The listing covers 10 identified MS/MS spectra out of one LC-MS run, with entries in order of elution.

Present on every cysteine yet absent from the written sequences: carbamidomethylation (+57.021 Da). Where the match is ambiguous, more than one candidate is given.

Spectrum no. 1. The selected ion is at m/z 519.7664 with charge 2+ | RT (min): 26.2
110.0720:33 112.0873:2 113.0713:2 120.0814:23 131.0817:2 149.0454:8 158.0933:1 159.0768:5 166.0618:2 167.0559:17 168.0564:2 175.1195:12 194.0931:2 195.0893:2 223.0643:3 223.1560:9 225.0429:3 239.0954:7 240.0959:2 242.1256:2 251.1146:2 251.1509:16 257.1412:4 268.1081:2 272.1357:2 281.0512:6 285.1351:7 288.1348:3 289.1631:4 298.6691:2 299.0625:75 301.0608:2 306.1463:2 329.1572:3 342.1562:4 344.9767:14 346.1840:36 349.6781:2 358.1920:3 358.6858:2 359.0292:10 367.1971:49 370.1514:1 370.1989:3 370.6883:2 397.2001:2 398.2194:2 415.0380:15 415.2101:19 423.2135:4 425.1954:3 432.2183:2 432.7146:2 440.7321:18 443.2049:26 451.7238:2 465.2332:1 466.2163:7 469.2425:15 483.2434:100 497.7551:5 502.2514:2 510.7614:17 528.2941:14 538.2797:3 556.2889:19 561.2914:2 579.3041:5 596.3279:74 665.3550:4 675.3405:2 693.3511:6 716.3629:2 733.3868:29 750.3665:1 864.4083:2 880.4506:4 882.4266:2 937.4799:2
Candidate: TGFHLHGNR
Assignment confidence: 99%
Peak labels: 175.12 is y_1; 289.16 is y_2; 346.18 is y_3; 483.24 is y_4; 242.13 is y_4²⁺; 596.33 is y_5; 298.67 is y_5²⁺; 733.39 is y_6; 367.20 is y_6²⁺; 880.45 is y_7; 440.73 is y_7²⁺; 937.48 is y_8; 469.24 is y_8²⁺; 159.08 is b_2; 306.15 is b_3; 443.20 is b_4; 556.29 is b_5; 693.35 is b_6; 750.37 is b_7; 864.41 is b_8; 432.71 is b_8²⁺; 158.09 is y_1-NH3; 272.14 is y_2-NH3; 329.16 is y_3-NH3; 465.23 is y_4-H2O; 466.22 is y_4-NH3; 579.30 is y_5-NH3; 716.36 is y_6-NH3; 358.69 is y_6-NH3²⁺; 432.22 is y_7-NH3²⁺; 288.13 is b_3-H2O; 425.20 is b_4-H2O; 538.28 is b_5-H2O; 675.34 is b_6-H2O; 131.08 is a_2; 415.21 is a_4; 528.29 is a_5; 665.36 is a_6; 510.76 is prec-H2O²⁺; 195.09 is internal HG; 223.16 is internal HL-CO; 251.15 is internal HL; 257.14 is internal FH-CO; 285.14 is internal FH; 342.16 is internal GFH; 398.22 is internal FHL; 110.07 is imm(H); 112.09 is imm(R-NH3); 120.08 is imm(F)

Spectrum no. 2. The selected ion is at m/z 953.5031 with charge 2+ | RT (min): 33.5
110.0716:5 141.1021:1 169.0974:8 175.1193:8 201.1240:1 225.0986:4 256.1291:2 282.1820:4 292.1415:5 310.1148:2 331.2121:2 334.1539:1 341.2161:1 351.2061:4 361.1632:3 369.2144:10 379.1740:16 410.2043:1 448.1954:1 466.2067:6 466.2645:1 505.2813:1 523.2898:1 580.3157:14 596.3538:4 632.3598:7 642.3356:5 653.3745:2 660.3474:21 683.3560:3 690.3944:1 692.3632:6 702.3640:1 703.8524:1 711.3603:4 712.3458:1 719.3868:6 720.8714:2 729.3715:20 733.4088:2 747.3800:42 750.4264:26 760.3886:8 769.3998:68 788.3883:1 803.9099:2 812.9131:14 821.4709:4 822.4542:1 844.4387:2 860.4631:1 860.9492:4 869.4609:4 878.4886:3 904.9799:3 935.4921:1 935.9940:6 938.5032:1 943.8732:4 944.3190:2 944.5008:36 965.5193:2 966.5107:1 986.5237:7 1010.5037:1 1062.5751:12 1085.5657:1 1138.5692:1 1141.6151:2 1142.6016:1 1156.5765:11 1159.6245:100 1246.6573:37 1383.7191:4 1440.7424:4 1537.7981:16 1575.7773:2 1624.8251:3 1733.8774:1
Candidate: PALSPGHSPPSGAPGPPAGVR
Assignment confidence: 99%
Peak labels: 175.12 is y_1; 331.21 is y_3; 596.35 is y_6; 653.37 is y_7; 750.43 is y_8; 821.47 is y_9; 878.49 is y_10; 965.52 is y_11; 1062.58 is y_12; 1159.62 is y_13; 580.32 is y_13²⁺; 1246.66 is y_14; 1383.72 is y_15; 692.36 is y_15²⁺; 1440.74 is y_16; 720.87 is y_16²⁺; 1537.80 is y_17; 769.40 is y_17²⁺; 1624.83 is y_18; 812.91 is y_18²⁺; 869.46 is y_19²⁺; 904.98 is y_20²⁺; 169.10 is b_2; 282.18 is b_3; 369.21 is b_4; 466.26 is b_5; 523.29 is b_6; 660.35 is b_7; 747.38 is b_8; 844.44 is b_9; 1156.58 is b_13; 733.41 is y_8-NH3; 1141.62 is y_13-H2O; 1142.60 is y_13-NH3; 683.36 is y_15-H2O²⁺; 760.39 is y_17-H2O²⁺; 803.91 is y_18-H2O²⁺; 860.95 is y_19-NH3²⁺; 351.21 is b_4-H2O; 505.28 is b_6-H2O; 642.34 is b_7-H2O; 729.37 is b_8-H2O; 1010.50 is b_11-H2O; 1138.57 is b_13-H2O; 141.10 is a_2; 719.39 is a_8; 944.50 is prec-H2O²⁺; 201.12 is internal LS; 225.10 is internal HS; 292.14 is internal PGH; 379.17 is internal SPGH; 410.20 is internal PPSGA; 110.07 is imm(H)

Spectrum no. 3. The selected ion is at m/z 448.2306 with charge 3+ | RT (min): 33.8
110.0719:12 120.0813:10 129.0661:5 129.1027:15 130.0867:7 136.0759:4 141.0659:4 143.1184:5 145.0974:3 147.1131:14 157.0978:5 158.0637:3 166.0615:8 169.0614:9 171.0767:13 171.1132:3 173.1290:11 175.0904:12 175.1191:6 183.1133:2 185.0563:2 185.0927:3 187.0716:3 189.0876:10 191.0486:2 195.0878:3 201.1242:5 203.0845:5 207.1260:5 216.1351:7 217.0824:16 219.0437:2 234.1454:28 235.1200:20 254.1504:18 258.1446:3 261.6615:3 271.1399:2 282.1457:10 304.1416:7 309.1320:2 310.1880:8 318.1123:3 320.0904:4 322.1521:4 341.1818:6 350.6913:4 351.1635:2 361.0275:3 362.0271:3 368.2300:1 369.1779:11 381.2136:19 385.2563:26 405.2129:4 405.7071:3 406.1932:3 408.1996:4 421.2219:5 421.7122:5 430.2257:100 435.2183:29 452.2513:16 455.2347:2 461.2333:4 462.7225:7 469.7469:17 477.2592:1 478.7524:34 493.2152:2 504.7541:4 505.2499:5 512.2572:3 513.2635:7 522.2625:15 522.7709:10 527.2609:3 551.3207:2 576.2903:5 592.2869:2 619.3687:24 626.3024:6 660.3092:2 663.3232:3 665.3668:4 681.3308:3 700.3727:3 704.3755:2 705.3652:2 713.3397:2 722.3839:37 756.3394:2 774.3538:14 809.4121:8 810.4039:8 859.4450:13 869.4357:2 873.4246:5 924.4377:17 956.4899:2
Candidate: Q(+0.98)GLSPHGNVAFSK
Assignment confidence: 99%
Peak labels: 147.11 is y_1; 234.15 is y_2; 381.21 is y_3; 452.25 is y_4; 551.32 is y_5; 665.37 is y_6; 722.38 is y_7; 859.45 is y_8; 430.23 is y_8²⁺; 956.49 is y_9; 478.75 is y_9²⁺; 522.26 is y_10²⁺; 187.07 is b_2; 129.10 is y_1-H2O; 130.09 is y_1-NH3; 216.14 is y_2-H2O; 704.38 is y_7-H2O; 421.22 is y_8-H2O²⁺; 421.71 is y_8-NH3²⁺; 469.75 is y_9-H2O²⁺; 513.26 is y_10-H2O²⁺; 169.06 is b_2-H2O; 282.15 is b_3-H2O; 369.18 is b_4-H2O; 660.31 is b_7-H2O; 774.35 is b_8-H2O; 873.42 is b_9-H2O; 143.12 is internal GL-CO; 157.10 is internal SP-CO; 171.11 is internal GL; 173.13 is internal LS-CO; 183.11 is internal LS-H2O; 185.09 is internal SP; 195.09 is internal HG; 201.12 is internal LS; 207.13 is internal PH-CO; 235.12 is internal PH; 258.14 is internal GLS; 271.14 is internal GNV; 304.14 is internal SPH-H2O; 309.13 is internal HGN; 322.15 is internal SPH; 405.21 is internal VAFS; 408.20 is internal HGNV; 505.25 is internal PHGNV; 576.29 is internal PHGNVA; 110.07 is imm(H); 120.08 is imm(F)

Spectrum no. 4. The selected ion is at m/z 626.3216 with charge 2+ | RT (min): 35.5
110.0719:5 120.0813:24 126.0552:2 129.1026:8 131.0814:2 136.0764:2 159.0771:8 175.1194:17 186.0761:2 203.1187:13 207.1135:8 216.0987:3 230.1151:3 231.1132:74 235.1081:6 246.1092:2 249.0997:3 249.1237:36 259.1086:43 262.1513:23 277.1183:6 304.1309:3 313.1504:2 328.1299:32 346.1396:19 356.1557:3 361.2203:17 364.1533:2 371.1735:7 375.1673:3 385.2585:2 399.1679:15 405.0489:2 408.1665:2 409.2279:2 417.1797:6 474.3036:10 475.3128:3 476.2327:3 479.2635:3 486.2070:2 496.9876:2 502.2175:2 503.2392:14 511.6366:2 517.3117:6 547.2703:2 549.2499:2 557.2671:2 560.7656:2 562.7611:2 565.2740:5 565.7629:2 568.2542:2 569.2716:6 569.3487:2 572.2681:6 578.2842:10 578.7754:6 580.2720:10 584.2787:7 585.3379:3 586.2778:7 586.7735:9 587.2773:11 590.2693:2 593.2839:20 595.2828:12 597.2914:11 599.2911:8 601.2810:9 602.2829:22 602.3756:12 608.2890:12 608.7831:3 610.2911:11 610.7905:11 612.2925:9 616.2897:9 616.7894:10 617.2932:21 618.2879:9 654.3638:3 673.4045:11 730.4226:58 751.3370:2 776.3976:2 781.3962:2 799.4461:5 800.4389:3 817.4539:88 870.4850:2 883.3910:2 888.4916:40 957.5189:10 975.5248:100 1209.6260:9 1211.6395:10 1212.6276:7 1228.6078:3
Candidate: (+42.01)-SFSASGAQIVSR
Assignment confidence: 99%
Peak labels: 175.12 is y_1; 262.15 is y_2; 361.22 is y_3; 474.30 is y_4; 673.40 is y_6; 730.42 is y_7; 817.45 is y_8; 409.23 is y_8²⁺; 888.49 is y_9; 975.52 is y_10; 277.12 is b_2; 364.15 is b_3; 585.34 is y_5-NH3; 799.45 is y_8-H2O; 870.49 is y_9-H2O; 957.52 is y_10-H2O; 479.26 is y_10-H2O²⁺; 259.11 is b_2-H2O; 346.14 is b_3-H2O; 417.18 is b_4-H2O; 249.12 is a_2; 131.08 is internal SA-CO; 159.08 is internal SA; 207.11 is internal FS-CO; 216.10 is internal ASG; 235.11 is internal FS; 246.11 is internal SAS; 120.08 is imm(F)

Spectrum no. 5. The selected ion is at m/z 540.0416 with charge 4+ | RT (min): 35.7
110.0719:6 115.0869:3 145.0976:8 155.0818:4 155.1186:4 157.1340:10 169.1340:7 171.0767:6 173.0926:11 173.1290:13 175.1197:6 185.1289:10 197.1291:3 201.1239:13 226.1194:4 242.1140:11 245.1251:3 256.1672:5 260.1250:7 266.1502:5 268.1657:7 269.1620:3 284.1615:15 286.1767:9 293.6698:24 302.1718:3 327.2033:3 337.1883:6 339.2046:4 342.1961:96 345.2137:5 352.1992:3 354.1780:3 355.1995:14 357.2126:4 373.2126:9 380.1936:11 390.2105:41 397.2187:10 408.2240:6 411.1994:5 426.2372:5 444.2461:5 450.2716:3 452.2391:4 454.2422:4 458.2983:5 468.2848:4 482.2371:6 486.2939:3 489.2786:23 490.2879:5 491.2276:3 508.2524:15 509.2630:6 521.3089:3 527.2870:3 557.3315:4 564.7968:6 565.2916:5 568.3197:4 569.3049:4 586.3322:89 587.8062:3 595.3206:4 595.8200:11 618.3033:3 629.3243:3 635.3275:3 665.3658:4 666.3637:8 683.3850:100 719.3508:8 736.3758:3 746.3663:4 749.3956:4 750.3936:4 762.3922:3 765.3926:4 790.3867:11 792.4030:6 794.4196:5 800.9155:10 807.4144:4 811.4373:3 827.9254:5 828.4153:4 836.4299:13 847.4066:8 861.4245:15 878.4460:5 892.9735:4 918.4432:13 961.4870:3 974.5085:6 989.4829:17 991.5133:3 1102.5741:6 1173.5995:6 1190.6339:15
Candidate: LSTALAATTHPGPQQPPVGASR
Assignment confidence: 99%
Peak labels: 175.12 is y_1; 390.21 is y_4; 489.28 is y_5; 586.33 is y_6; 293.67 is y_6²⁺; 683.39 is y_7; 342.20 is y_7²⁺; 811.44 is y_8; 1190.63 is y_12; 595.82 is y_12²⁺; 765.39 is y_15²⁺; 800.92 is y_16²⁺; 836.43 is y_17²⁺; 892.97 is y_18²⁺; 201.12 is b_2; 302.17 is b_3; 373.21 is b_4; 486.29 is b_5; 557.33 is b_6; 245.13 is y_2-NH3; 568.32 is y_6-H2O; 569.30 is y_6-NH3; 666.36 is y_7-NH3; 794.42 is y_8-NH3; 397.22 is y_8-H2O²⁺; 1173.60 is y_12-NH3; 792.40 is y_16-NH3²⁺; 827.93 is y_17-NH3²⁺; 284.16 is b_3-H2O; 355.20 is b_4-H2O; 468.28 is b_5-H2O; 173.13 is a_2; 345.21 is a_4; 458.30 is a_5; 145.10 is internal TA-CO; 155.08 is internal PG; 157.13 is internal AL-CO; 169.13 is internal PV-CO; 173.09 is internal TA; 185.13 is internal AL; 197.13 is internal PV; 226.12 is internal PQ; 242.11 is internal STA-H2O; 256.17 is internal ALA; 260.13 is internal STA; 268.17 is internal TAL-H2O; 286.18 is internal TAL; 327.20 is internal ALAA; 354.18 is internal PQQ; 357.21 is internal TALA; 380.19 is internal PGPQ; 411.20 is internal ATTH; 508.25 is internal PGPQQ; 110.07 is imm(H)

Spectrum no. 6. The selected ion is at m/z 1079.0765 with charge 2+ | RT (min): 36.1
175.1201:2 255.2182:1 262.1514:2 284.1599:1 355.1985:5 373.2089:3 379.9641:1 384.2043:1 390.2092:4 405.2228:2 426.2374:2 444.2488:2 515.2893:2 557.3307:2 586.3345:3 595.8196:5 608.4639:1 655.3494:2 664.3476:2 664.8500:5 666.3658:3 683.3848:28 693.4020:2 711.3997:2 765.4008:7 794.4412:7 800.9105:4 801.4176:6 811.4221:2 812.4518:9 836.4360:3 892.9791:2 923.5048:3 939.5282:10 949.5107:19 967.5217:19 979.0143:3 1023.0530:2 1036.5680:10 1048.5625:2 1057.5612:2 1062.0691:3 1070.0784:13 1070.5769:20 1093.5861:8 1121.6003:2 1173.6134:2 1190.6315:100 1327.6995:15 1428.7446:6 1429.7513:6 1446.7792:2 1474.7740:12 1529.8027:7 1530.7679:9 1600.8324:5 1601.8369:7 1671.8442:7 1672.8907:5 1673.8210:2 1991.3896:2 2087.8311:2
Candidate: LSTALAATTHPGPQQPPVGASR
Assignment confidence: 99%
Peak labels: 175.12 is y_1; 262.15 is y_2; 390.21 is y_4; 586.33 is y_6; 683.38 is y_7; 1036.57 is y_10; 1093.59 is y_11; 1190.63 is y_12; 595.82 is y_12²⁺; 1327.70 is y_13; 664.35 is y_13²⁺; 1428.74 is y_14; 1529.80 is y_15; 765.40 is y_15²⁺; 1600.83 is y_16; 800.91 is y_16²⁺; 1671.84 is y_17; 836.44 is y_17²⁺; 892.98 is y_18²⁺; 979.01 is y_20²⁺; 373.21 is b_4; 557.33 is b_6; 967.52 is b_10; 1121.60 is b_12; 1474.77 is b_15; 666.37 is y_7-NH3; 1173.61 is y_12-NH3; 655.35 is y_13-H2O²⁺; 284.16 is b_3-H2O; 355.20 is b_4-H2O; 711.40 is b_8-H2O; 812.45 is b_9-H2O; 949.51 is b_10-H2O; 664.85 is b_14-H2O²⁺; 939.53 is a_10; 1446.78 is a_15; 1070.08 is prec-H2O²⁺; 1070.58 is prec-NH3²⁺; 801.42 is y_16²⁺+i; 1429.75 is y_14+i; 1601.84 is y_16+i

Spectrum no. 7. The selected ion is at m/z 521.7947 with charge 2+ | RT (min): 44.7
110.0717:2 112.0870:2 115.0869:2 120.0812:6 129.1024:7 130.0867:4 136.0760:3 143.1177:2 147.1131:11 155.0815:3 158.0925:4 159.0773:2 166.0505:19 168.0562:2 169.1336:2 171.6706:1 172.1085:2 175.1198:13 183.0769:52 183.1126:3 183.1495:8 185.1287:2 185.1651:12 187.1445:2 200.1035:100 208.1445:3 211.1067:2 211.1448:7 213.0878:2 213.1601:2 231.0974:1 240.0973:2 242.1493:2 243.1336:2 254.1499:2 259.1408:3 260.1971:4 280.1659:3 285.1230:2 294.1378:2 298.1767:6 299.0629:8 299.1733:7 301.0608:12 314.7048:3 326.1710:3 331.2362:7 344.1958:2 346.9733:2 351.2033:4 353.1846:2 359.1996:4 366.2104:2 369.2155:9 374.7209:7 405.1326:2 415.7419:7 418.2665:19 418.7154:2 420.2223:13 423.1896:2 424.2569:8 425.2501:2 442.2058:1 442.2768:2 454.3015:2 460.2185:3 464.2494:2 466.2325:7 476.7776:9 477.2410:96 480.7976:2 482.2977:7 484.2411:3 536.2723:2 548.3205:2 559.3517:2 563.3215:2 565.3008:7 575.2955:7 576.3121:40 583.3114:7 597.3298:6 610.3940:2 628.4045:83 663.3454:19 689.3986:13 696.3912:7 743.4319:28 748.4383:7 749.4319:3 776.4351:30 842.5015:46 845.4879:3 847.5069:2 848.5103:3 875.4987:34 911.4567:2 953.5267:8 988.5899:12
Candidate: AQVDPLSALK at M+1
Assignment confidence: 90%
Peak labels: 147.11 is y_1; 260.20 is y_2; 331.24 is y_3; 418.27 is y_4; 628.40 is y_6; 314.70 is y_6²⁺; 743.43 is y_7; 842.50 is y_8; 200.10 is b_2; 299.17 is b_3; 129.10 is y_1-H2O; 130.09 is y_1-NH3; 610.39 is y_6-H2O; 953.53 is y_9-NH3; 476.78 is y_9-H2O²⁺; 183.08 is b_2-NH3; 172.11 is a_2; 159.08 is internal SA; 183.15 is internal PL-CO; 185.13 is internal AL; 211.14 is internal PL; 213.09 is internal DP; 280.17 is internal PLS-H2O; 298.18 is internal PLS; 326.17 is internal DPL; 369.22 is internal PLSA; 482.30 is internal PLSAL

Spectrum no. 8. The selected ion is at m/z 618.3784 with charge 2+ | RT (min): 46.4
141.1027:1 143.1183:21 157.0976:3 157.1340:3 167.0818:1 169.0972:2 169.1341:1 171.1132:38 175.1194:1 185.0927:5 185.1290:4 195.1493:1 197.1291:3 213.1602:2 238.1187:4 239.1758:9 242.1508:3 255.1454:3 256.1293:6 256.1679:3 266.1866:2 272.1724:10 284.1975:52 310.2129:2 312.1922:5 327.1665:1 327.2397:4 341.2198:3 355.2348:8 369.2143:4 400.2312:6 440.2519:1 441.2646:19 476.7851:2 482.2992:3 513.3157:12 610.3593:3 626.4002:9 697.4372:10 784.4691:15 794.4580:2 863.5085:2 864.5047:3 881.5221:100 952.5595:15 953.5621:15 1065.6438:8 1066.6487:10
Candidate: AVLAPSAILQPR
Assignment confidence: 99%
Peak labels: 175.12 is y_1; 272.17 is y_2; 400.23 is y_3; 513.32 is y_4; 626.40 is y_5; 697.44 is y_6; 784.47 is y_7; 881.52 is y_8; 441.26 is y_8²⁺; 952.56 is y_9; 476.79 is y_9²⁺; 1065.64 is y_10; 171.11 is b_2; 284.20 is b_3; 355.23 is b_4; 610.36 is b_7; 255.15 is y_2-NH3; 863.51 is y_8-H2O; 266.19 is b_3-H2O; 143.12 is a_2; 327.24 is a_4; 141.10 is internal AP-CO; 157.10 is internal PS-CO; 157.13 is internal LA-CO; 167.08 is internal PS-H2O; 169.10 is internal AP; 185.09 is internal PS; 185.13 is internal LA; 213.16 is internal VL; 238.12 is internal APS-H2O; 242.15 is internal LQ; 256.13 is internal APS; 327.17 is internal APSA; 369.21 is internal LAPS; 482.30 is internal PSAIL; 953.56 is y_9+i; 1066.65 is y_10+i

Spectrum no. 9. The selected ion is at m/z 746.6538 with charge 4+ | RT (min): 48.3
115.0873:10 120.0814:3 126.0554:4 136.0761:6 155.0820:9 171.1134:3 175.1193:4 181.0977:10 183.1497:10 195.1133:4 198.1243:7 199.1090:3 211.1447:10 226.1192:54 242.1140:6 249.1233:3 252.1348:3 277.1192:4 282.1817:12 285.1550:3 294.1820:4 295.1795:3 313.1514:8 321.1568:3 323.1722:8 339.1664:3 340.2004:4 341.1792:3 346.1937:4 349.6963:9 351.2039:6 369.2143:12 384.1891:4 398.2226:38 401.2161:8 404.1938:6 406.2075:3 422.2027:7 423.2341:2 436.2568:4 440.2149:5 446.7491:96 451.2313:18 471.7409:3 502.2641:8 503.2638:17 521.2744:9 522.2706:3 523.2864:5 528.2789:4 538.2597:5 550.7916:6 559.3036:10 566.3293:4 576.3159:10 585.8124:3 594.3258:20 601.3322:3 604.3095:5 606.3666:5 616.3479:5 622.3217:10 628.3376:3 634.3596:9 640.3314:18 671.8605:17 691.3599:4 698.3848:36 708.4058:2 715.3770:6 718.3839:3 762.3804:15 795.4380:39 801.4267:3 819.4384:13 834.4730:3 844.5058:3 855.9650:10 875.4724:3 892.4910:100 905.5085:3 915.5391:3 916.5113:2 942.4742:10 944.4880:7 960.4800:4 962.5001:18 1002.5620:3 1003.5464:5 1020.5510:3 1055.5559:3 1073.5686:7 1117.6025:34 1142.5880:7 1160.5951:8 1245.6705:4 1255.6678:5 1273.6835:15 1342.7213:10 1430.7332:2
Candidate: LSPGPSTPPGAPTLPLASPGAPQPPPVTPER
Assignment confidence: 99%
Peak labels: 175.12 is y_1; 401.22 is y_3; 502.26 is y_4; 601.33 is y_5; 698.38 is y_6; 349.70 is y_6²⁺; 795.44 is y_7; 398.22 is y_7²⁺; 892.49 is y_8; 446.75 is y_8²⁺; 1020.55 is y_9; 1117.60 is y_10; 559.30 is y_10²⁺; 1245.67 is y_12; 1342.72 is y_13; 671.86 is y_13²⁺; 715.38 is y_14²⁺; 855.97 is y_17²⁺; 718.38 is y_30⁴⁺; 640.33 is b_7; 962.50 is b_11; 1160.60 is b_13; 1273.68 is b_14; 384.19 is y_3-NH3; 341.18 is y_6-NH3²⁺; 875.47 is y_8-NH3; 550.79 is y_10-NH3²⁺; 585.81 is y_11-H2O²⁺; 521.27 is b_6-H2O; 622.32 is b_7-H2O; 944.49 is b_11-H2O; 1142.59 is b_13-H2O; 1255.67 is b_14-H2O; 155.08 is internal PG; 171.11 is internal TP-CO; 181.10 is internal TP-H2O; 183.15 is internal LP-CO; 195.11 is internal PP; 198.12 is internal PQ-CO; 199.11 is internal TP; 211.14 is internal LP; 226.12 is internal PQ; 242.11 is internal SPG; 252.13 is internal PGP; 282.18 is internal PLA; 294.18 is internal PPV; 313.15 is internal ASPG; 323.17 is internal PQP; 339.17 is internal SPGP; 369.21 is internal PLAS; 440.21 is internal PGPST; 451.23 is internal PGAPQ; 523.29 is internal PLASPG; 616.35 is internal PQPPPV

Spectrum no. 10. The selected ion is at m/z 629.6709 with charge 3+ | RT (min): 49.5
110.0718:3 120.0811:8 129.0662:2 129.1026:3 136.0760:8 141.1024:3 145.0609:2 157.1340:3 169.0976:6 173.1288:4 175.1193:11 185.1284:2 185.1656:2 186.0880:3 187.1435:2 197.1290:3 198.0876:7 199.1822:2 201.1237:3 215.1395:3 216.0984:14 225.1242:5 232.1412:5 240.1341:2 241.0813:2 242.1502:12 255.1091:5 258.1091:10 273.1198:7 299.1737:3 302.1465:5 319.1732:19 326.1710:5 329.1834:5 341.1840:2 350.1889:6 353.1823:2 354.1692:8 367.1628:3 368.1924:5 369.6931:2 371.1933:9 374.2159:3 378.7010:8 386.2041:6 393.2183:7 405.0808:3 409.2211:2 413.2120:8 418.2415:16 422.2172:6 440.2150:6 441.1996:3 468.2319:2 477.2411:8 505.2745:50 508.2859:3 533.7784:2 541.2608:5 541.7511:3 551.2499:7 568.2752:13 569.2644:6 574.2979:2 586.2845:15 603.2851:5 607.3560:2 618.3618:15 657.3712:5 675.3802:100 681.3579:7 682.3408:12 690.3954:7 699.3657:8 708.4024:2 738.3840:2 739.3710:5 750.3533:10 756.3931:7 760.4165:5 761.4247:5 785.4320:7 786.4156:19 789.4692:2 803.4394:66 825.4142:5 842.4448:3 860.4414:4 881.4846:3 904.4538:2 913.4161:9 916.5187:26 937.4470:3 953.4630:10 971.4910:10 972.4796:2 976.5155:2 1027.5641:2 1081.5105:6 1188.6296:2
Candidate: QELSQLGSQLQGLSVSGR
Assignment confidence: 99%
Peak labels: 175.12 is y_1; 232.14 is y_2; 319.17 is y_3; 418.24 is y_4; 505.27 is y_5; 618.36 is y_6; 675.38 is y_7; 803.44 is y_8; 916.52 is y_9; 1188.63 is y_12; 258.11 is b_2; 371.19 is b_3; 586.28 is b_5; 699.37 is b_6; 756.39 is b_7; 302.15 is y_3-NH3; 657.37 is y_7-H2O; 785.43 is y_8-H2O; 786.42 is y_8-NH3; 393.22 is y_8-H2O²⁺; 1027.56 is y_10-NH3; 241.08 is b_2-NH3; 353.18 is b_3-H2O; 354.17 is b_3-NH3; 440.22 is b_4-H2O; 441.20 is b_4-NH3; 568.28 is b_5-H2O; 681.36 is b_6-H2O; 682.34 is b_6-NH3; 738.38 is b_7-H2O; 739.37 is b_7-NH3; 825.41 is b_8-H2O; 953.46 is b_9-H2O; 145.06 is internal GS; 173.13 is internal LS-CO; 186.09 is internal QG; 198.09 is internal SQ-H2O; 201.12 is internal LS; 216.10 is internal SQ; 242.15 is internal QL; 255.11 is internal GSQ-H2O; 273.12 is internal GSQ; 299.17 is internal QLG; 329.18 is internal LSQ; 386.20 is internal SQLG

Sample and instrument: Material from Homo sapiens was analysed. The proteins were cleaved with trypsin. Fragmentation type: HCD.